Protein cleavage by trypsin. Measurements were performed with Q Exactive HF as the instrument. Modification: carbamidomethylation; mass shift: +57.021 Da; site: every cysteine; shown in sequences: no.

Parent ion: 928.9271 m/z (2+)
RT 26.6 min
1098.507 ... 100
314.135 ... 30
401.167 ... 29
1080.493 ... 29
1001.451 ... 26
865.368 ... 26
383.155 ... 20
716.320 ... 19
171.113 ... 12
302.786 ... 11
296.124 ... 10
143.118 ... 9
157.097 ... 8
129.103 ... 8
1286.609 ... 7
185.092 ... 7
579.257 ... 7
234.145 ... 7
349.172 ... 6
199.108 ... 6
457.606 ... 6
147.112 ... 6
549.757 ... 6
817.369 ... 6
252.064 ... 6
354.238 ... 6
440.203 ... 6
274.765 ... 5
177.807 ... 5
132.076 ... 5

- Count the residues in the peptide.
  Peptide length = 18 residues.

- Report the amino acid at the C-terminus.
  K = lysine.

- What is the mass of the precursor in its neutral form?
  1855.840 Da [(m/z − 1.00728) × 2].

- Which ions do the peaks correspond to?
  y1 (147.112), y2 (234.145), y3 (349.172), y5 (579.257), y6 (716.320), y7 (817.369), y9 (1001.451), y10 (1098.507), y10(2+) (549.757), b2 (171.113), y1-18 (129.103), y10-18 (1080.493), a2 (143.118), int SP-28 (157.097), int SP (185.092), int PT (199.108), int PTD-18 (296.124), int PTD (314.135), int SPTD (401.167)

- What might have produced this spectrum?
  AVSPTDSTPPSTHTEDSK
Certainty: 0.99
Close rivals: -